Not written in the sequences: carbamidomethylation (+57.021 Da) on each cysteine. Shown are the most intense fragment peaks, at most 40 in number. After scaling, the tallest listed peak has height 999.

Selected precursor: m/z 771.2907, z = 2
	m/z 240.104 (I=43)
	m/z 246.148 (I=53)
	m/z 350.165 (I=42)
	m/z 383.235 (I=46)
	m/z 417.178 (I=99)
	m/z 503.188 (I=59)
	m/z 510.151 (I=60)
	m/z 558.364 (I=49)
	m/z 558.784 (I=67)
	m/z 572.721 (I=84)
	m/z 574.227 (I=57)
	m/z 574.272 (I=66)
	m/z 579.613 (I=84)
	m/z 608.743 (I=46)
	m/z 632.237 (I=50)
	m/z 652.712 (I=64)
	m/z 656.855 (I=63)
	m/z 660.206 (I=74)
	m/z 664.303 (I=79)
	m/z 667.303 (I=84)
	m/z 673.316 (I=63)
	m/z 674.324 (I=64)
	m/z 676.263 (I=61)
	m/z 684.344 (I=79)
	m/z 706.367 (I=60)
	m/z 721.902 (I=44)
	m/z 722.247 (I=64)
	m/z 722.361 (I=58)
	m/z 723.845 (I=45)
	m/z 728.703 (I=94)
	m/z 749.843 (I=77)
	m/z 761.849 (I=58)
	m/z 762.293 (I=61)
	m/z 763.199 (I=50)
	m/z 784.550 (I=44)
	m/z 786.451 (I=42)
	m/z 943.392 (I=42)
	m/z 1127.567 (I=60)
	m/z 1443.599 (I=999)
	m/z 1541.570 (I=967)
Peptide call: KMGS[Phospho]DEFDIS[Phospho]PR - 0.60
Precursor neutral mass: 1540.567 Da
Explained peaks: 762.293 (parent-H2O(2+)), 943.392 (y7), 1541.570 (parent)

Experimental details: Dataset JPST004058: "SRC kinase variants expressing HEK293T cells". The sample comes from Homo sapiens. Recorded for this sample: strain: HEK293T; material: cell lysate; extract: TiO2 phosphopeptide enrichment. Enzyme: trypsin.